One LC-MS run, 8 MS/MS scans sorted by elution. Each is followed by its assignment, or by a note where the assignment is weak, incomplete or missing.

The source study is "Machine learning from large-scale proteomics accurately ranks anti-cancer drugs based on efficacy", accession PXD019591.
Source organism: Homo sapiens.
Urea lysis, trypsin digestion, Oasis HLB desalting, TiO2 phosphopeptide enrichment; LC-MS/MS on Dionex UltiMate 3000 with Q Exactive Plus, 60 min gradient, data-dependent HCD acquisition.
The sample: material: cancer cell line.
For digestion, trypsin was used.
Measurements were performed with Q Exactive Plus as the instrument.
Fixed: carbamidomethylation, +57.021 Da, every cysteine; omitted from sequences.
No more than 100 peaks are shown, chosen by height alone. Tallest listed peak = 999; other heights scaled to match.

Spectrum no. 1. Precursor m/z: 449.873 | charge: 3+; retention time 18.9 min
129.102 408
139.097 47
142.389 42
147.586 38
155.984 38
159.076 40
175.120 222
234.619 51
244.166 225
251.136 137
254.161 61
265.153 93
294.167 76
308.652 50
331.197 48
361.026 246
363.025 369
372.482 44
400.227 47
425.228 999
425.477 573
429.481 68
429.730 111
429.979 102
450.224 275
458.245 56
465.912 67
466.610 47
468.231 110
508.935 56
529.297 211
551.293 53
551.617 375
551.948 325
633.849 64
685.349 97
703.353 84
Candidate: RHSSPSS(+79.97)PTSPK
ID confidence: leaning
Close rivals: RHSSPS(+79.97)SPTSPK [doubtful]; RHSS(+79.97)PSSPTSPK [doubtful]
Species: Homo sapiens
Matched peaks (first sequence): 129.102 y1-H2O, 147.586 b2^2+, 234.619 b4^2+, 244.166 y2, 265.153 y5^2+, 294.167 b2, 331.197 y3, 468.231 b4, 529.297 y5, 685.349 y7-H3PO4

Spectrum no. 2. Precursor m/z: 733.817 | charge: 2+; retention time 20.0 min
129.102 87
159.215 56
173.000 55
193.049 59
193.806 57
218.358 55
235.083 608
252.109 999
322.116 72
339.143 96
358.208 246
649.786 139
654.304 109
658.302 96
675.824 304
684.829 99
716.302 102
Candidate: NHSSGTVSATS(+79.97)PNK
ID confidence: doubtful
Close rivals: NHSS(+79.97)GTVSATSPNK [doubtful]; NHSSGTVS(+79.97)ATSPNK [doubtful]
Matched peaks (first sequence): 129.102 y1-H2O, 235.083 b2-NH3, 252.109 b2, 322.116 b3-NH3, 339.143 b3, 358.208 y3, 684.829 precursor-H3PO4^2+

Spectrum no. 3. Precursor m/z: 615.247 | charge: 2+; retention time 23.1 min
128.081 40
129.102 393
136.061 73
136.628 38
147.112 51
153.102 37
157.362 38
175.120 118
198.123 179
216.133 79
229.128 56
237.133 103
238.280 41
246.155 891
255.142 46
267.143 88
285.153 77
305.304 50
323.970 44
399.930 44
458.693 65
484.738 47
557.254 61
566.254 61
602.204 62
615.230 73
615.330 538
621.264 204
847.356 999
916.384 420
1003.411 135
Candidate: KSS(+79.97)PEMEDAR
ID confidence: confident
Share of listed intensity explained: 64% | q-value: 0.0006 | Species: Homo sapiens
Matched peaks: 175.120 y1, 198.123 b2-H2O, 216.133 b2, 229.128 y2-NH3, 246.155 y2, 285.153 b3-H3PO4, 458.693 y8-H3PO4^2+, 566.254 precursor-H3PO4^2+, 621.264 y5, 847.356 y7, 916.384 y8-H3PO4, 1003.411 y9-H3PO4

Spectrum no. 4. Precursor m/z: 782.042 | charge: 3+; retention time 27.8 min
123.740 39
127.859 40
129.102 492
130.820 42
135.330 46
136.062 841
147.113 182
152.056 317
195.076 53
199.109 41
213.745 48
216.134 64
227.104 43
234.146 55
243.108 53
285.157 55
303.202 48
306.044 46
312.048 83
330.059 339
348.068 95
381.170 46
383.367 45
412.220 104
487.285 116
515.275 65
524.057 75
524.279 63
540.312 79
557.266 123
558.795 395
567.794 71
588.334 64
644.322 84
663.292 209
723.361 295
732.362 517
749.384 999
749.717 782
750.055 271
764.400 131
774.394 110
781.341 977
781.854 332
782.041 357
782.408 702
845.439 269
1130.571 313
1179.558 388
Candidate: KGEQGGPPPKAS(+79.97)PSTAGETPSGVK
ID confidence: fairly confident
Share of listed intensity explained: 43% | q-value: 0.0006 | Species: Homo sapiens
Matched peaks: 129.102 y1-H2O, 147.113 y1, 243.108 internal QGG, 303.202 y3, 487.285 y5, 515.275 b11-H2O^2+, 524.279 b11^2+, 557.266 b6, 558.795 b12-H3PO4^2+, 588.334 y6, 749.384 precursor-H3PO4^3+, 749.717 precursor-H3PO4^3+ 13C, 750.055 precursor-H3PO4^3+ 13C2, 774.394 y8, 782.041 precursor^3+, 845.439 y9, 1130.571 y12

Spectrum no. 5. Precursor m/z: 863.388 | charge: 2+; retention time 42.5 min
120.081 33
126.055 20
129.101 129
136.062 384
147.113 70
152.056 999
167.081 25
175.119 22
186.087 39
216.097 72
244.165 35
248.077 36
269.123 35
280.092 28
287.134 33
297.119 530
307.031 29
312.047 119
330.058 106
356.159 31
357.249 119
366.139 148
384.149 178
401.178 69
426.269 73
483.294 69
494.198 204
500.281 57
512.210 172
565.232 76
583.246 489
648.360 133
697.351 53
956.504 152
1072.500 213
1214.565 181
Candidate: (-17.03)-QGQSQAASSSSVTS(+79.97)PIK
ID confidence: fairly confident
Share of listed intensity explained: 56% | Species: Homo sapiens
Matched peaks: 129.101 y1-H2O, 147.113 y1, 186.087 internal GQ, 216.097 internal QS, 269.123 a3, 280.092 b3-NH3, 287.134 internal SQA, 297.119 b3, 356.159 a4, 357.249 y3, 366.139 b4-H2O, 384.149 b4, 401.178 internal GQSQ, 426.269 y4-H3PO4, 494.198 b5-H2O, 512.210 b5, 565.232 b6-H2O, 583.246 b6, 1072.500 y10, 1214.565 y12

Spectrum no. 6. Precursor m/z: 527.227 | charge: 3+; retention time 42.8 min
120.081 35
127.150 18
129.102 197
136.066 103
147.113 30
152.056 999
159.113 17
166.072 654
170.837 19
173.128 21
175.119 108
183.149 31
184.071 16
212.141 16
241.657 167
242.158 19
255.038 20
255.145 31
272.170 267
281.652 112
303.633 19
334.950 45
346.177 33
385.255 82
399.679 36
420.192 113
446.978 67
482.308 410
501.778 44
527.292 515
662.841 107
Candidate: SS(+79.97)PQHSLS(+79.97)NPLPR
ID confidence: tentative
Close rivals: SS(+79.97)PQHS(+79.97)LSNPLPR [doubtful]; S(+79.97)SPQHSLS(+79.97)NPLPR [doubtful]
Species: Homo sapiens
Matched peaks (first sequence): 175.119 y1, 241.657 y4^2+, 242.158 y4^2+ 13C, 255.038 b2, 255.145 y2-NH3, 272.170 y2, 303.633 b6-H3PO4^2+, 385.255 y3, 482.308 y4, 501.778 y9-H3PO4^2+

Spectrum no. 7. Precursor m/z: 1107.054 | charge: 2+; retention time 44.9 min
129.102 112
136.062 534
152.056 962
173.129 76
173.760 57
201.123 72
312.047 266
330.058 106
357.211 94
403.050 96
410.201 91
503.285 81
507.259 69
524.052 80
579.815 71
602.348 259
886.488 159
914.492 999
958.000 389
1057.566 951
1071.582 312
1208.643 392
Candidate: TVSPGSVS(+79.97)PIHGQGQVVENLK
ID confidence: tentative
Close rivals: TVSPGS(+79.97)VSPIHGQGQVVENLK [doubtful]
Species: Homo sapiens
Matched peaks (first sequence): 129.102 y1-H2O, 173.129 a2, 201.123 b2, 357.211 y3-NH3, 503.285 y4, 602.348 y5, 886.488 y8, 914.492 y18-H3PO4^2+, 958.000 y19-H3PO4^2+, 1071.582 y10, 1208.643 y11

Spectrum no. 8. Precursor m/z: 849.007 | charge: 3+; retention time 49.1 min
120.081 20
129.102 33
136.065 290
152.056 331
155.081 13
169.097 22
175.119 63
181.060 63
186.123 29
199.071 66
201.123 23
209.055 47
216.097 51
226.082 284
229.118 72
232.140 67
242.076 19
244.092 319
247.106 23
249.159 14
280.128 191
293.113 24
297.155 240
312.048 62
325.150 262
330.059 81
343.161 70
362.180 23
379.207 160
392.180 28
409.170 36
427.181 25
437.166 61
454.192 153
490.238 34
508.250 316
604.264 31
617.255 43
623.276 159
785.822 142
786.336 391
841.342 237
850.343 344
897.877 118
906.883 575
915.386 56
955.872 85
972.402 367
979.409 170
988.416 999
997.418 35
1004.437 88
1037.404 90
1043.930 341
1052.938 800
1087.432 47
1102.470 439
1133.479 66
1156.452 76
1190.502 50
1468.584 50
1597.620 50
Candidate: ENVEYIEREES(+79.97)DGEYDEFGR
ID confidence: confident
Share of listed intensity explained: 66% | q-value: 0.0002 | Species: Homo sapiens
Matched peaks: 120.081 imm(F), 175.119 y1, 201.123 internal VE-CO, 216.097 a2, 226.082 b2-H2O, 229.118 internal VE, 232.140 y2, 244.092 b2, 293.113 internal EY, 325.150 b3-H2O, 343.161 b3, 362.180 y3-NH3, 379.207 y3, 392.180 internal VEY, 454.192 b4-H2O, 490.238 y4-H2O, 508.250 y4, 617.255 b5-H2O, 623.276 y5, 785.822 y13-H3PO4^2+, 786.336 y6, 906.883 y15-H3PO4^2+, 915.386 y7, 955.872 y15^2+, 972.402 y8, 988.416 y16-H3PO4^2+, 1037.404 y16^2+, 1052.938 y17-H3PO4^2+, 1087.432 y9, 1102.470 y18-H3PO4^2+, 1156.452 y10-H3PO4